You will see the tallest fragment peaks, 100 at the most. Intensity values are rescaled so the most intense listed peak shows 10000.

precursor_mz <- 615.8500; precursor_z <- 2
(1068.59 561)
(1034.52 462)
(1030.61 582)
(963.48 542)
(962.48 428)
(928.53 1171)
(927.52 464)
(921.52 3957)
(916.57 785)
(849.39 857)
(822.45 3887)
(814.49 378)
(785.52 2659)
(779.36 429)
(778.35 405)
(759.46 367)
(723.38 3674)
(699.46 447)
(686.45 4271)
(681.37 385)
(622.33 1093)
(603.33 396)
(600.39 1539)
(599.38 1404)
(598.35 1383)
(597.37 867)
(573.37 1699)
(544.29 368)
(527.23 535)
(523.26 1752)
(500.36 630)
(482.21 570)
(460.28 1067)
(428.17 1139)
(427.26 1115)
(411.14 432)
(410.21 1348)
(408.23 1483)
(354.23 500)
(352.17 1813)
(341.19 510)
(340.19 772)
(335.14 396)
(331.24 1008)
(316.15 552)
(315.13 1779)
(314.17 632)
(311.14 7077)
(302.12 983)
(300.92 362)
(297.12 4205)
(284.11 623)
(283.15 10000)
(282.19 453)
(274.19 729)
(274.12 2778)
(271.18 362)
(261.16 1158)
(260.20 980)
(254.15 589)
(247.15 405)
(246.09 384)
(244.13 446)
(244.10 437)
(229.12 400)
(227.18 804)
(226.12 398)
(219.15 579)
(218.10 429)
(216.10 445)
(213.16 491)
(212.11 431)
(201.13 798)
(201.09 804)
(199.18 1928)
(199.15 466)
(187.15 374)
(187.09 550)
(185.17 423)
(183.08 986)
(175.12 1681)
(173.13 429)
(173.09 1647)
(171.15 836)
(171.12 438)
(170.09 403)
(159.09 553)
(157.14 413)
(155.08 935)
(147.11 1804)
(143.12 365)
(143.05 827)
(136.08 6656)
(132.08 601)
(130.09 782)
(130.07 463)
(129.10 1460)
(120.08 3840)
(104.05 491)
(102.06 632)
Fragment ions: 147.11 (y1), 260.20 (y2), 331.24 (y3), 460.28 (y4), 573.37 (y5), 686.45 (y6), 785.52 (y7), 916.57 (y8), 1030.61 (y9), 201.09 (b2), 315.13 (b3), 129.10 (y1-H2O), 130.09 (y1-NH3), 183.08 (b2-H2O), 297.12 (b3-H2O), 428.17 (b4-H2O), 527.23 (b5-H2O), 102.06 (a1), 173.09 (a2), 314.17 (int(IEA)), 427.26 (int(LIEA)), 104.05 (imm(M))
Rank 1: EANMVLIEAIK, very high, 99%
Modifications: none
Monoisotopic mass: 1229.6690 Da
Intensity explained: 26%
Bond coverage: 9 of 10
Further peaks fit a co-eluting peptide: YFVVTVDFNK, charge 2, m/z 616.33; its peaks: 261.16 (y2), 311.14 (b2), 408.23 (y3), 410.21 (b3), 523.26 (y4), 622.33 (y5), 723.38 (y6), 822.45 (y7), 921.52 (y8), 1068.59 (y9)

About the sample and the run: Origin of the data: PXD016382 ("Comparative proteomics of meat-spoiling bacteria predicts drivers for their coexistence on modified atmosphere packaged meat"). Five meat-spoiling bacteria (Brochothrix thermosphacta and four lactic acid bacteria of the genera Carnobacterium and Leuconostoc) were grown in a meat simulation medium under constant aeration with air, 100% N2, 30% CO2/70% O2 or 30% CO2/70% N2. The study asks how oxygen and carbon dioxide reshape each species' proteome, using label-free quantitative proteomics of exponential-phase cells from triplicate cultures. Recorded for this sample: material: bacterial cells; medium: meat simulation medium; time: exponential growth phase. Digestion: trypsin. Run on Q Exactive HF-X, fragmented with HCD.